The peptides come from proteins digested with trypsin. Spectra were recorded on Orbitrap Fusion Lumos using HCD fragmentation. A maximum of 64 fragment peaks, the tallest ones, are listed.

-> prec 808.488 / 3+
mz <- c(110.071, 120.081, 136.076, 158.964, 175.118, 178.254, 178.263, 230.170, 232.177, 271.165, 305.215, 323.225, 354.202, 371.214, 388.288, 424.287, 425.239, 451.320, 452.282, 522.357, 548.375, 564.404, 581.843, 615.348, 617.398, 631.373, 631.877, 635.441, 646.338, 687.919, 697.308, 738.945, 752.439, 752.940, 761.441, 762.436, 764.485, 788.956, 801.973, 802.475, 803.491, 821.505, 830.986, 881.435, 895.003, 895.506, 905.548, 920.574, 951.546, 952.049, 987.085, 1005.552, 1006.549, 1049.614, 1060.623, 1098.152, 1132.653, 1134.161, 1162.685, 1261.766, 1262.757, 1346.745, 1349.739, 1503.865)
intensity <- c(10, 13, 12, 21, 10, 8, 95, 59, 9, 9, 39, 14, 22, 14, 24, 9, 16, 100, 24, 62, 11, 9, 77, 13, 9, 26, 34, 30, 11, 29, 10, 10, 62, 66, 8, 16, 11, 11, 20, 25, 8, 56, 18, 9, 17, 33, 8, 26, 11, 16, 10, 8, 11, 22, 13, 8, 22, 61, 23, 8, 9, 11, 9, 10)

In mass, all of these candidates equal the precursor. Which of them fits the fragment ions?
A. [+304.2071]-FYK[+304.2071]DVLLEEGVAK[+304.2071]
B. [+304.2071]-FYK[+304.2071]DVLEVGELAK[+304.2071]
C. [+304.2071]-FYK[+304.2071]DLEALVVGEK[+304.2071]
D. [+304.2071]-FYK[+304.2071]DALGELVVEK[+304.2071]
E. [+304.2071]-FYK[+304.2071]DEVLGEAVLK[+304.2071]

[+304.2071]-FYK[+304.2071]DVLEVGELAK[+304.2071], labeled B.

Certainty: confident, 99%
Interpreted peaks: imm F = 120.081, imm Y = 136.076, cleaved tag = 305.215, a(1) = 424.287, y(1) = 451.320, b(1) = 452.282, y(2) = 522.357, b(4)^2 = 581.843, b(2) = 615.348, b(5)^2 = 631.373, b(5)^2 13C = 631.877, y(3) = 635.441, b(6)^2 = 687.919, b(7)^2 = 752.439, b(7)^2 13C = 752.940, y(4) = 764.485, b(8)^2 = 801.973, prec-18^3 = 802.475, y(5)-18 = 803.491, y(5) = 821.505, b(10)^2 = 895.003, b(10)^2 13C = 895.506, y(6) = 920.574, b(11)^2 = 951.546, b(11)^2 13C = 952.049, y(7) = 1049.614, b(4) = 1162.685, b(7) = 1503.865